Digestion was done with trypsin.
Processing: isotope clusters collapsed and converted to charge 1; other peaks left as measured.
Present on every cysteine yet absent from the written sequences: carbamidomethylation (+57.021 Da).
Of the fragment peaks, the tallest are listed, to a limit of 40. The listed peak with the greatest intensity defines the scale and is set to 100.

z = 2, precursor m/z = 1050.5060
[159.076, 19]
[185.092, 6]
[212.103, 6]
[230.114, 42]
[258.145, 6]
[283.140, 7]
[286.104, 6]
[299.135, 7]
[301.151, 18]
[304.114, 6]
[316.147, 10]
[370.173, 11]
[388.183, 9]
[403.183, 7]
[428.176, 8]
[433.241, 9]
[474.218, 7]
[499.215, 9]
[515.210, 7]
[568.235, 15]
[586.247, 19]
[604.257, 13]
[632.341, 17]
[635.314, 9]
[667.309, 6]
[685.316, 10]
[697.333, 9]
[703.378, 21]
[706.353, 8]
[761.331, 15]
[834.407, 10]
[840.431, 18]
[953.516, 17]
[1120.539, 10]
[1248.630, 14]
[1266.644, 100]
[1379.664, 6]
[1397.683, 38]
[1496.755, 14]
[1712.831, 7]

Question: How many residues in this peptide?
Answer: It contains 21 residues.

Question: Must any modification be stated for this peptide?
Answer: No, nothing to report.

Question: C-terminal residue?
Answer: Lysine (K).

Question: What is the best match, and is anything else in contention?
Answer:
- SAAASSEVMPTDLHAAQSAQK | 99%

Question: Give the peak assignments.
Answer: y4 = 433.241, y6 = 632.341, y7 = 703.378, y8 = 840.431, y9 = 953.516, y12 = 1266.644, y14 = 1496.755, y16 = 1712.831, b2 = 159.076, b3 = 230.114, b4 = 301.151, b5 = 388.183, b7 = 604.257, y2-NH3 = 258.145, y12-H2O = 1248.630, b3-H2O = 212.103, b4-H2O = 283.140, b5-H2O = 370.173, b7-H2O = 586.247, b8-H2O = 685.316, internal SSE-H2O = 286.104, internal SSE = 304.114, internal SEV = 316.147, internal SSEV = 403.183, internal PTDLHA = 635.314

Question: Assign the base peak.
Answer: The m/z 1266.644 peak is y12, meaning the last 12 residues (PTDLHAAQSAQK), charge 1+.

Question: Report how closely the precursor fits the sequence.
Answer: +1.0 ppm, based on a calculated m/z of 1050.5049.

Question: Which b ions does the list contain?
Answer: b2, b3, b4, b5 and b7.

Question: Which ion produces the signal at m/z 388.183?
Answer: That peak, m/z 388.183, is b5: the first 5 residues (SAAAS), charge 1+.